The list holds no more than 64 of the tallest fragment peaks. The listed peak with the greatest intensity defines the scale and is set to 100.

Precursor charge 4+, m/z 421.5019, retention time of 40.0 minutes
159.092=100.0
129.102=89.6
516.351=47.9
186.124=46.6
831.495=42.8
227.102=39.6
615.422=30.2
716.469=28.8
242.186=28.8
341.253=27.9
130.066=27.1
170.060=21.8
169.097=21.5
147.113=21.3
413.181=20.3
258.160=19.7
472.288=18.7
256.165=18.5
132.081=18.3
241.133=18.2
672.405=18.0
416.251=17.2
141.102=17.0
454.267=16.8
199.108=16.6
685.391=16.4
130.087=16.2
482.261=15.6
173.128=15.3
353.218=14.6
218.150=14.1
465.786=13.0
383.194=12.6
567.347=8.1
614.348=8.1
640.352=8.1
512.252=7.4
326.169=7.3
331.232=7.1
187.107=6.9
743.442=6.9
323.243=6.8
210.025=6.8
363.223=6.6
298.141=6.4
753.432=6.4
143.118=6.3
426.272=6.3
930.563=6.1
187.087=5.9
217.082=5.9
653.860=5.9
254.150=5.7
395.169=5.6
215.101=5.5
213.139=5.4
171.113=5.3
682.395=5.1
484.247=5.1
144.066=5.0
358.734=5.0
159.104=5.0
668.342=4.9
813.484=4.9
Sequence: LKVPEWVDTVK[Carbamidomethyl]LAK
P(correct): 90%
Other possibilities: n/a
Modified residues: carbamidomethylation on K11 | Molecular formula: C79H131N19O21 | Monoisotopic mass: 1681.9767 Da | Precursor mass error: +1.1 ppm | Explained intensity: 61% | Protein: Small ribosomal subunit protein eS19 (RPS19, P39019) | Protein positions: 28-41 | Precursor neutral mass: 1681.978 Da
Interpreted peaks: y1-H2O = 129.102, y1-NH3 = 130.087, y1 = 147.113, immonium W = 159.092, int. VD-CO = 187.107, int. PE-CO = 199.108, int. VD = 215.101, int. DT = 217.082, y2 = 218.150, int. PE = 227.102, b2 = 242.186, b3-H2O = 323.243, int. VPE = 326.169, y3 = 331.232, b3 = 341.253, y6++ = 358.734, int. PEW-H2O = 395.169, int. PEW = 413.181, y7++ = 416.251, int. KVPE = 454.267, y8++ = 465.786, int. VPEW = 512.252, y4 = 516.351, b5 = 567.347, y10-H2O++ = 614.348, y5 = 615.422, y6 = 716.469, b6 = 753.432, y7-H2O = 813.484, y7 = 831.495, y8 = 930.563

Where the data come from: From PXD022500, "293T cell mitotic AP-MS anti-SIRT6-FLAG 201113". Taxon: Homo sapiens. Sample details: strain: HEK293T; material: cells; treatment: paclitaxel (mitotic arrest); time: mitosis; medium: DMEM with 10% fetal bovine serum; extract: anti-FLAG immunoprecipitation, in-gel digest. Protease used: trypsin. Fragmentation by HCD; spectra measured on Q Exactive HF.